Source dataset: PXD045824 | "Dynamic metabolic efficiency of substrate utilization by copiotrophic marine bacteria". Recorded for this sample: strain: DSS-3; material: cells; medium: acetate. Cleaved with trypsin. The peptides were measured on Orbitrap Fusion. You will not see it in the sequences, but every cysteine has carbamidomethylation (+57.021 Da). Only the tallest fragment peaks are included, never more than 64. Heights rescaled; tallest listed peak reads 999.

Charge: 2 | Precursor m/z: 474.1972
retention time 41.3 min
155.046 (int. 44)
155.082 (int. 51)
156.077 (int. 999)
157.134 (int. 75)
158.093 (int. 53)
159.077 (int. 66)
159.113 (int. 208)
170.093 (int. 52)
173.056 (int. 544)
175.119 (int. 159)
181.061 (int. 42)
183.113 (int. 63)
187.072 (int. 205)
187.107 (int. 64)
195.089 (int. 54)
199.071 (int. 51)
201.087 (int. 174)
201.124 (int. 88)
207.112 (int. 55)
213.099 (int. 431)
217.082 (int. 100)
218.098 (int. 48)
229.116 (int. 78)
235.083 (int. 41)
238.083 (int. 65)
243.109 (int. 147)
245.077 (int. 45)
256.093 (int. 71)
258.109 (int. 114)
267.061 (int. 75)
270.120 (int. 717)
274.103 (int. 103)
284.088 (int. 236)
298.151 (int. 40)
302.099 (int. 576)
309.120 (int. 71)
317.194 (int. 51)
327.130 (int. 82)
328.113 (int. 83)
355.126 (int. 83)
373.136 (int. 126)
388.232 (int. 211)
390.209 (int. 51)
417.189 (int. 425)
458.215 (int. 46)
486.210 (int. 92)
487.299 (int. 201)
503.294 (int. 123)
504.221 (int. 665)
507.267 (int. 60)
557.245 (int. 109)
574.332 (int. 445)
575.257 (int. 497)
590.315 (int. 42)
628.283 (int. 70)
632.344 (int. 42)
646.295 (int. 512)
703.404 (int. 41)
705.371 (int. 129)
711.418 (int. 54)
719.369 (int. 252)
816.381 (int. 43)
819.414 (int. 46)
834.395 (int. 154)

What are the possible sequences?
DGEAASFGGH (99%)

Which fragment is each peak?
156.077 is y1, 213.099 is y2, 270.120 is y3, 417.189 is y4, 504.221 is y5, 575.257 is y6, 646.295 is y7, 173.056 is b2, 302.099 is b3, 373.136 is b4, 195.089 is y2-H2O, 486.210 is y5-H2O, 557.245 is y6-H2O, 628.283 is y7-H2O, 155.046 is b2-H2O, 284.088 is b3-H2O, 355.126 is b4-H2O, 274.103 is a3, 159.077 is internal AS, 187.072 is internal GE, 201.087 is internal EA, 258.109 is internal GEA